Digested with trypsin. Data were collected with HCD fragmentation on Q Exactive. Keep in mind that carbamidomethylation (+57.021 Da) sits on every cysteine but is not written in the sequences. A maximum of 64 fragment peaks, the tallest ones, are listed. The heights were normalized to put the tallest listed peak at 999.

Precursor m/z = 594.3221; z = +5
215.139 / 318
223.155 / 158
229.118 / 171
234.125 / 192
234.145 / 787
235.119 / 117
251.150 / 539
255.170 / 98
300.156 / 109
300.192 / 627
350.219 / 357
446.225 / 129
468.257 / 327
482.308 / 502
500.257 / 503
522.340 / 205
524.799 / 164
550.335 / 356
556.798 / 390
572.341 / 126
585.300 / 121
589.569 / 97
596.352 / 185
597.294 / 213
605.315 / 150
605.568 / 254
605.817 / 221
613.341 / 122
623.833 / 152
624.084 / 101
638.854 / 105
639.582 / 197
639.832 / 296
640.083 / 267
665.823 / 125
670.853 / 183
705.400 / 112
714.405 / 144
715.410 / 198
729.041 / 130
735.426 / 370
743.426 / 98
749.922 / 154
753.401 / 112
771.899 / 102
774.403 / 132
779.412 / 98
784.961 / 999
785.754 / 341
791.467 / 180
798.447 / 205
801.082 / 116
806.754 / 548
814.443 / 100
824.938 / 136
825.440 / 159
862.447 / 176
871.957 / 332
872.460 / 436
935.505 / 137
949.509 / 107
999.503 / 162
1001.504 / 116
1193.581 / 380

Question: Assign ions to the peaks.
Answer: y2 234.15 | b3 300.19 | y21^3+ 806.75 | y8^2+ 500.26 | b16^2+ isotope 872.46 | y9^2+ 556.80 | int VIH 350.22 | b5 550.34 | b16^2+ 871.96 | y8-CH4SO^2+ 468.26 | a5 522.34 | y7-CH4SO 798.45 | y6 715.41 | y11^2+ 670.85 | y7 862.45 | y9-CH4SO^2+ 524.80 | y8 999.50 | b14^2+ 749.92 | b13^2+ 714.41 | y8-CH4SO 935.51 | y20^3+ 774.40 | y4 446.23 | y10^2+ 613.34 | y5-NH3 585.30 | b13-H2O^2+ 705.40 | y11-CH4SO^2+ 638.85 | b15^2+ 814.44

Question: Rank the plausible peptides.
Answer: {"SLVIHPPRPELSTAEN[+0.9840]ILHM[+15.9949]LRPDSK": 0.98}

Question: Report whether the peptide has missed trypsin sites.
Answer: No.